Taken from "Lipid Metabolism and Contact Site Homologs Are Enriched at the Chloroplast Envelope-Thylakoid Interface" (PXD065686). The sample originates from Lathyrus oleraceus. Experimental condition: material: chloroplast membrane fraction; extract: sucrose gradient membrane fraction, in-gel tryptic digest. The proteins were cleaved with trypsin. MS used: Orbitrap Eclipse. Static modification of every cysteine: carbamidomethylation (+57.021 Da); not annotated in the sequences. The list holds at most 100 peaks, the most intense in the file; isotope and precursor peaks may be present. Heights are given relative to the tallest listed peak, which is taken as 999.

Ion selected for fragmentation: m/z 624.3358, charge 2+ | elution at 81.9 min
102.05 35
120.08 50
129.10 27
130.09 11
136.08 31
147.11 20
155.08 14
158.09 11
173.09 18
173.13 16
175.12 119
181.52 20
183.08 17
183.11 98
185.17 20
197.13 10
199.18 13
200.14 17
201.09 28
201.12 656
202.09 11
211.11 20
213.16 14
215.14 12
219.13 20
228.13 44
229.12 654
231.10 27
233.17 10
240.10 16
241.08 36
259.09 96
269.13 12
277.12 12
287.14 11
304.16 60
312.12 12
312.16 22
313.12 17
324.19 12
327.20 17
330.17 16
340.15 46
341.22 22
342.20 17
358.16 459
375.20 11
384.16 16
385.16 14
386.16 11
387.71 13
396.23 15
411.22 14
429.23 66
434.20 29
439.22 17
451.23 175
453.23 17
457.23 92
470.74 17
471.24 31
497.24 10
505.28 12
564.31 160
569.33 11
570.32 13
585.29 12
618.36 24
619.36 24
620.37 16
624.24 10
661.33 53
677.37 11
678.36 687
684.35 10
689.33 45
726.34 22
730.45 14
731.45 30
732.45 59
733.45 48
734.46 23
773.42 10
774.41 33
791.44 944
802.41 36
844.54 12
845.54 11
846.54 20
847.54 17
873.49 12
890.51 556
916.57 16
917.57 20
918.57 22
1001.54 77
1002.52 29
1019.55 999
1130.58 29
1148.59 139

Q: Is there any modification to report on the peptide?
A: No modifications to list.

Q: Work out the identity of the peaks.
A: 175.12 y1, 304.16 y2, 451.23 y3, 564.31 y4, 678.36 y5, 791.44 y6, 396.23 y6++, 890.51 y7, 1019.55 y8, 1148.59 y9, 229.12 b2, 358.16 b3, 457.23 b4, 570.32 b5, 684.35 b6, 158.09 y1-NH3, 287.14 y2-NH3, 434.20 y3-NH3, 661.33 y5-NH3, 774.41 y6-NH3, 387.71 y6-NH3++, 873.49 y7-NH3, 1001.54 y8-H2O, 1002.52 y8-NH3, 1130.58 y9-H2O, 211.11 b2-H2O, 340.15 b3-H2O, 439.22 b4-H2O, 201.12 a2, 330.17 a3, 429.23 a4, 185.17 int. VI-CO, 200.14 int. IN-CO, 213.16 int. VI, 228.13 int. IN, 231.10 int. EE-CO, 241.08 int. EE-H2O, 259.09 int. EE, 277.12 int. FE, 324.19 int. EVI-H2O, 327.20 int. VIN, 341.22 int. INL, 342.20 int. EVI, 375.20 int. NLF, 471.24 int. EEVI, 102.05 imm. E, 120.08 imm. F

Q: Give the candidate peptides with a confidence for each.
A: VEEVINLFER (firm, 99%)

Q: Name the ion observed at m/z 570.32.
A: m/z 570.32 corresponds to b5, i.e. the first 5 residues (VEEVI), charge 1+.

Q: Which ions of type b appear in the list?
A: b2, b3, b4, b5 and b6.

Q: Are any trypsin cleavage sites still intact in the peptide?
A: Zero missed sites.

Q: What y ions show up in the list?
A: y1, y2, y3, y4, y5, y6, y7, y8 and y9.